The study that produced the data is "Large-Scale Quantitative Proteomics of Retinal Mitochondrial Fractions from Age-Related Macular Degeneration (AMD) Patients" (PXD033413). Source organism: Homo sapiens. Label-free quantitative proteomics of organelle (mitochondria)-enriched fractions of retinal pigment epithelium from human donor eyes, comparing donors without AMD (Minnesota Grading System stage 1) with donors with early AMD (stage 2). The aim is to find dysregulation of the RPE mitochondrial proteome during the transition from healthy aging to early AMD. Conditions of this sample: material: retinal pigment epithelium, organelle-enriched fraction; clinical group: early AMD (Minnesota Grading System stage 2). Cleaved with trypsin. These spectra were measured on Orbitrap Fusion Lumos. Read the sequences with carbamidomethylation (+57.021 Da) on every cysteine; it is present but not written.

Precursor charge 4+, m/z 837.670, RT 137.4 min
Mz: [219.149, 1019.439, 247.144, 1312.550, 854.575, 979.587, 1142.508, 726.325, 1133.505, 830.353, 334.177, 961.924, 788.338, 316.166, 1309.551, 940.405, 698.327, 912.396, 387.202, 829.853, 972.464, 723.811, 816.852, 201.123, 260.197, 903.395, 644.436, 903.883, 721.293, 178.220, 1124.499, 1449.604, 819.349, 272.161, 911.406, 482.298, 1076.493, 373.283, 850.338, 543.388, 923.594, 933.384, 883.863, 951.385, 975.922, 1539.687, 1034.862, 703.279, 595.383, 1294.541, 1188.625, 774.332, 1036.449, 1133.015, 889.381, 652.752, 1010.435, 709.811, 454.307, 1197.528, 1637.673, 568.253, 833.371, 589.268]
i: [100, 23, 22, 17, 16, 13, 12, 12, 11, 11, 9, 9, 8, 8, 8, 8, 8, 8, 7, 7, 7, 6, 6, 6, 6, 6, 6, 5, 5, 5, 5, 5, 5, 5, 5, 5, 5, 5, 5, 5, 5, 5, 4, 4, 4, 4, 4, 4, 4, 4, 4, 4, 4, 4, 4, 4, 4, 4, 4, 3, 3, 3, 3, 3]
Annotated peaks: y2 260.197 | y3 373.283 | y5 543.388 | y6 644.436 | y8 854.575 | b2 247.144 | b3 334.177 | b9 972.464 | b16++ 911.406 | b17++ 961.924 | b20++ 1142.508 | b3-H2O 316.166 | b4-H2O 387.202 | b20-H2O++ 1133.505 | a2 219.149 | SAI internal 272.161 | PLTGI internal 482.298 | PLTGII internal 595.383 | PNQEDH internal 721.293
Putative peptide: FVSAIEGMHPNQEDHETFVDIN[-17.0265]PLTGIILK (confidence 0.40); another sequence or form (confidence 0.60)